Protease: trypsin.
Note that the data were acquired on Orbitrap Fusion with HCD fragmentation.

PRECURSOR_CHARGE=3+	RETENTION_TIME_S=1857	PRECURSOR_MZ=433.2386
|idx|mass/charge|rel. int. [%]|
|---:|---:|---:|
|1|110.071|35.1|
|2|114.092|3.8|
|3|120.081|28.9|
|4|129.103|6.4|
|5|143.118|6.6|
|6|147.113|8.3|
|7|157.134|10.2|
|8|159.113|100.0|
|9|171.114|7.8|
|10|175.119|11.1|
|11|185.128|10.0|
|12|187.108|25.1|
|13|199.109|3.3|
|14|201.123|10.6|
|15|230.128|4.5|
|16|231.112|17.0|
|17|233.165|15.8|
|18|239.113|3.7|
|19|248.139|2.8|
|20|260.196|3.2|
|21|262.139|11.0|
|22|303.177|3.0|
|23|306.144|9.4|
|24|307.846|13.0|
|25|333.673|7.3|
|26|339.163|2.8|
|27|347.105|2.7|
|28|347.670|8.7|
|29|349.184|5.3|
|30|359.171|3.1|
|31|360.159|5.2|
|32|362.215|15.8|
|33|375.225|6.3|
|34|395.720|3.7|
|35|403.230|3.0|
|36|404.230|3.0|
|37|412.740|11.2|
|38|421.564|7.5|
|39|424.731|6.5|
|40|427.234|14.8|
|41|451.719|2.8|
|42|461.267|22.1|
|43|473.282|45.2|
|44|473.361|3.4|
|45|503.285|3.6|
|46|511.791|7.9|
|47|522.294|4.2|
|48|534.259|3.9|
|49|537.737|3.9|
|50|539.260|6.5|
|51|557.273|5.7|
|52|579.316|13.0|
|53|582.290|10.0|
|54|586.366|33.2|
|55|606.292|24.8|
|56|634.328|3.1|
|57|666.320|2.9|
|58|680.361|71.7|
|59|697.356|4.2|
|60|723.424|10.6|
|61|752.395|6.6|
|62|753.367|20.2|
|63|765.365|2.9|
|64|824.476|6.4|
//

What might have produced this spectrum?
QFTPTHLGLQR, probability 99%

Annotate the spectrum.
110.071 -> imm. H, 120.081 -> imm. F, 175.119 -> y1, 248.139 -> a2, 303.177 -> y2, 307.846 -> y8(3+), 347.670 -> b6-18(2+), 349.184 -> a3, 359.171 -> b3-18, 360.159 -> b3-17, 362.215 -> y6(2+), 404.230 -> y7-17(2+), 412.740 -> y7(2+), 427.234 -> prec-18(3+), 461.267 -> y8(2+), 473.282 -> y4, 511.791 -> y9(2+), 557.273 -> b5-18, 586.366 -> y5, 723.424 -> y6, 824.476 -> y7